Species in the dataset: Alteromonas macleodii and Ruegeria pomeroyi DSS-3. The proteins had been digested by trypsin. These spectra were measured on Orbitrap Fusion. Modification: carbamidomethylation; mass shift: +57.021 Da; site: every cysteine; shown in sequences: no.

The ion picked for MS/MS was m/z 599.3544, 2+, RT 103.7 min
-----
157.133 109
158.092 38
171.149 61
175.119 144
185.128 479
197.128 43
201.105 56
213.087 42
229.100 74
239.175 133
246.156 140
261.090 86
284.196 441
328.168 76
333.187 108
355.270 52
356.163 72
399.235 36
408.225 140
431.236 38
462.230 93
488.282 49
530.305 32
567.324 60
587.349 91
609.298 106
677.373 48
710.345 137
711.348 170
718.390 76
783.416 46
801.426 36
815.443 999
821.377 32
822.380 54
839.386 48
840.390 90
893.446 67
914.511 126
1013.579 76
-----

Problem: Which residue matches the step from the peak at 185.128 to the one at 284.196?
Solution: Between the peaks lies a gap of 99.068, matching valine (V), for which the residue mass is 99.068.

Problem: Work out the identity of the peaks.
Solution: 175.119: y1, 246.156: y2, 488.282: y4, 587.349: y5, 718.390: y6, 815.443: y7, 408.225: y7²⁺, 914.511: y8, 1013.579: y9, 185.128: b2, 284.196: b3, 158.092: y1-NH3, 157.133: a2, 197.128: int(VP), 201.105: int(PM-CO), 229.100: int(PM), 328.168: int(VPM)

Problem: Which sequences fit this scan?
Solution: LAVVPMVLEAR
Certainty: firm, 99%

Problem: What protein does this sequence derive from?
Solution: Ferritin-like domain-containing protein (SPO2229, Q5LRA0, Ruegeria pomeroyi), residues 166 to 176.